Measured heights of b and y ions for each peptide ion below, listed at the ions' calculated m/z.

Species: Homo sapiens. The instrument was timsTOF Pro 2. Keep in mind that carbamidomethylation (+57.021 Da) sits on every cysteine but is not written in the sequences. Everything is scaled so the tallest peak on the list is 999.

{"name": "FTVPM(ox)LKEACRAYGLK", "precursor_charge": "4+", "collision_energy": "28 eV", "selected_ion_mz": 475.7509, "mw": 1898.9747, "productMz": [317.218,469.747,534.269,598.316,654.858,675.339,707.420,728.376,776.902,792.389,867.451,938.488,1067.530,1195.625,1308.709], "i": [917,761,631,999,901,434,565,982,934,590,565,172,631,360,491], "assignment": ["y3","y8^2+","y9^2+","y10^2+","y11^2+","b11^2+","y6","y12^2+","y13^2+","b13^2+","y7","y8","y9","y10","y11"]}

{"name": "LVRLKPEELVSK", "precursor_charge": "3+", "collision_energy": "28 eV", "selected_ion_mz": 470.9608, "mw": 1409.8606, "productMz": [234.145,333.213,354.250,369.261,401.221,482.345,483.293,539.835,575.340,599.861,610.440,632.885,649.396,704.383,801.435,836.535,929.530,965.578], "i": [915,776,177,784,999,530,745,915,699,254,707,815,776,645,876,730,476,669], "assignment": ["y2","y3","b6^2+","b3","y7^2+","b4","b8^2+","b9^2+","y5","y10^2+","b5","b11^2+","y11^2+","y6","y7","b7","y8","b8"]}

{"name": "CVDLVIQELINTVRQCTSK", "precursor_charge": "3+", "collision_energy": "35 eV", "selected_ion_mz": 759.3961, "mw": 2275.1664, "productMz": [260.106,335.193,375.133,488.217,495.223,587.286,603.817,623.282,660.359,700.370,724.880,779.383,788.909,827.453,828.428,845.451,878.451,894.985,951.527,957.471,971.498,979.499,1009.041,1058.575,1070.555,1093.542,1206.626,1319.710,1448.753], "i": [182,186,999,287,161,184,170,157,101,117,266,184,306,124,178,325,117,398,419,105,281,38,628,189,163,157,111,84,84], "assignment": ["b2","y3","b3","b4","y4","b5","y10^2+","y5","y11^2+","b6","y12^2+","y6","y13^2+","b14^2+","b7","y14^2+","y7","y15^2+","y16^2+","b8","b16^2+","y8","y17^2+","y18^2+","b9","y9","y10","y11","y12"]}

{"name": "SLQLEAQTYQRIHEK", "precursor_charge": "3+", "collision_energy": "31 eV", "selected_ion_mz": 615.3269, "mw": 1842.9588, "productMz": [201.123,329.182,413.214,442.266,487.264,537.788,601.817,637.336,659.841,682.399,701.857,758.399,784.913,810.458,822.429,849.434,871.452,878.971,973.521,1074.569], "i": [185,140,232,99,273,292,223,625,367,129,999,791,281,114,430,155,215,284,77,185], "assignment": ["b2","b3","y3","b4","y7^2+","y8^2+","y9^2+","y10^2+","b11^2+","y5","y11^2+","y12^2+","b13^2+","y6","y13^2+","b14^2+","b8","y14^2+","y7","y8"]}

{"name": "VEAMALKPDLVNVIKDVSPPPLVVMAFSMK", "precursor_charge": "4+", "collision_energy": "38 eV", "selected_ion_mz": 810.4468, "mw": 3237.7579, "productMz": [300.155,365.185,407.204,502.233,512.254,513.280,561.806,583.291,584.326,610.333,615.317,641.347,658.859,690.881,714.331,743.412,747.423,809.423,811.471,813.400,840.465,912.468,918.519,955.492,962.035,979.546,1010.561,1025.552,1059.087,1068.576,1122.605,1164.156,1167.644,1213.690,1219.658,1380.755,1493.840], "i": [414,324,630,528,573,369,619,999,641,460,358,601,795,659,760,380,630,795,937,948,426,437,62,568,318,335,449,358,431,380,426,670,284,676,352,142,397], "assignment": ["b3","y3","y7^2+","b5","y4","y9^2+","y10^2+","y5","b11^2+","y11^2+","b6","b12^2+","y12^2+","b13^2+","y6","b7","b14^2+","y15^2+","b15^2+","y7","b8","y8","b17^2+","b9","b18^2+","y18^2+","b19^2+","y9","b20^2+","b10","y10","b22^2+","b11","b23^2+","y11","b13","b14"]}

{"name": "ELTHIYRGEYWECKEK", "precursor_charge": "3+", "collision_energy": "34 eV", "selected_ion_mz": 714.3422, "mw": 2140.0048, "productMz": [243.134,404.250,481.241,594.325,631.812,692.819,774.351,789.373,830.893,869.388,879.403,899.422,933.436,949.946,970.510,997.957,1099.553,1262.616], "i": [550,767,912,72,586,594,717,999,825,326,702,622,536,746,673,890,601,413], "assignment": ["b2","y3","b4","b5","b10^2+","y10^2+","y11^2+","b12^2+","y12^2+","b13^2+","y6","y13^2+","b14^2+","y14^2+","b8","b15^2+","b9","b10"]}

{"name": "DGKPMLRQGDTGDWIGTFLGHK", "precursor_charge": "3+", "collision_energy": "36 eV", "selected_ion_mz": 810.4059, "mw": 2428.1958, "productMz": [301.151,341.193,549.772,600.296,666.341,686.320,702.393,759.415,779.359,835.901,864.412,872.499,988.470,1058.578,1065.033,1142.052,1173.605,1230.627,1331.674], "i": [459,642,583,767,670,454,437,502,626,437,475,70,524,49,999,642,351,259,378], "assignment": ["b3","y3","b10^2+","b11^2+","y12^2+","b13^2+","y6","y7","b14^2+","b15^2+","b16^2+","y8","b18^2+","y9","y19^2+","b21^2+","y10","y11","y12"]}

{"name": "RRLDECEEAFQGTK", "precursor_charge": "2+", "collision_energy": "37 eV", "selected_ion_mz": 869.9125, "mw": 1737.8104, "productMz": [426.294,541.320,780.389,1198.505,1313.531], "i": [917,999,940,599,470], "assignment": ["b3","b4","y7","y10","y11"]}

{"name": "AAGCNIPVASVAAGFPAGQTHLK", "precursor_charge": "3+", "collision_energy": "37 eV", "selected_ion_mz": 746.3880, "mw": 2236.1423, "productMz": [360.134,426.240,474.177,498.303,563.804,587.261,599.322,626.362,648.857,683.383,684.313,727.891,754.421,783.382,825.952,851.473,854.419,939.515,941.451,998.542,1040.519,1048.041,1055.563,1111.556,1126.600,1182.594,1197.637,1239.615], "i": [489,478,255,350,569,496,288,66,390,397,445,401,77,171,999,485,288,128,379,262,200,361,321,80,518,182,266,171], "assignment": ["b4","y8^2+","b5","y4","y11^2+","b6","y12^2+","y5","y13^2+","y6","b7","y15^2+","y7","b8","y17^2+","y8","b9","y19^2+","b10","y9","b11","y21^2+","y10","b12","y11","b13","y12","b14"]}

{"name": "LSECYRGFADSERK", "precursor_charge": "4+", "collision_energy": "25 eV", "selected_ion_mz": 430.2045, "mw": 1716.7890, "productMz": [260.148,303.214,426.714,432.257,519.289,614.807,634.315,694.822,705.353,759.344], "i": [464,670,999,423,940,787,776,711,329,623], "assignment": ["y4^2+","y2","y7^2+","y3","y4","y10^2+","y5","y11^2+","y6","y12^2+"]}

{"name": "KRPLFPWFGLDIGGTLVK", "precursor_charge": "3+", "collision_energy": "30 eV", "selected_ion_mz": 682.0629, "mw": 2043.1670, "productMz": [463.274,495.340,536.808,574.356,621.861,642.409,679.374,687.440,701.890,735.916,775.424,792.938,802.467,915.551,925.541,958.543,972.572,1119.641,1685.916], "i": [557,374,843,748,523,353,768,285,781,999,564,591,61,530,523,449,870,387,231], "assignment": ["b7^2+","b4","b8^2+","y6","b10^2+","b5","b11^2+","y7","y13^2+","b12^2+","y14^2+","b14^2+","y8","y9","b7","y17^2+","y10","y11","b15"]}